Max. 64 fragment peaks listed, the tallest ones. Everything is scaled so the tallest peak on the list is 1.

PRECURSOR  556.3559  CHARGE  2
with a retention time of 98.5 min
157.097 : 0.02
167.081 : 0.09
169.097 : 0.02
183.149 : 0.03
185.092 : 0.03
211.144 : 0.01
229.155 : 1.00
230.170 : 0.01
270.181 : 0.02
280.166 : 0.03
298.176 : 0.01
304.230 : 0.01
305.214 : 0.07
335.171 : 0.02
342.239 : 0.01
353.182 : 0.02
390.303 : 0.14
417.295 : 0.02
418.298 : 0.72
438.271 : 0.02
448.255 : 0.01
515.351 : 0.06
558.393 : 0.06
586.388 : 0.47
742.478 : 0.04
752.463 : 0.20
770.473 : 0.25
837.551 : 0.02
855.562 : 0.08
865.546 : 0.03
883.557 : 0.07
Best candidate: [TMTpro]-LPAPSLPL
Assignment confidence: 98%
Calculated monoisotopic mass: 1110.6973 Da
Mass error: -0.1 ppm
Share of listed intensity explained: 96%
From protein: Glycylpeptide N-tetradecanoyltransferase 1 (Nmt1, Q8K1Q0)
Residues: 11-18
Cleavage: one end was not made by the enzyme
Order not shown by the fragments: P4-S5, P7-L8
Matched peaks: 229.155 [y2 +PL], 342.239 [y3 +L], 418.298 [b1 +[TMTpro]-L], 515.351 [b2 +P], 586.388 [b3 +A], 770.473 [b5 +PS], 883.557 [b6 +L], 211.144 [y2-H2O], 752.463 [b5-H2O], 865.546 [b6-H2O], 390.303 [a1], 558.393 [a3], 742.478 [a5], 855.562 [a6], 157.097 [internal-PS-CO], 167.081 [internal-PS-H2O], 169.097 [internal-PA], 185.092 [internal-PS], 280.166 [internal-PSL-H2O], 298.176 [internal-PSL], 353.182 [internal-PAPS], 305.214 [tag ion]

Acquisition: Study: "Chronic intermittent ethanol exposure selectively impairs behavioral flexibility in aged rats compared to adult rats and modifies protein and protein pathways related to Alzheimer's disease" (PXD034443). The biological source of the sample is Rattus norvegicus. Experimental condition: material: hippocampus; time: aged (70 weeks old at start); tmt mix: ethanol gavage and water gavage rats; fraction: 12. Protein digestion was performed with trypsin. Mass spectrometer used: Q Exactive HF.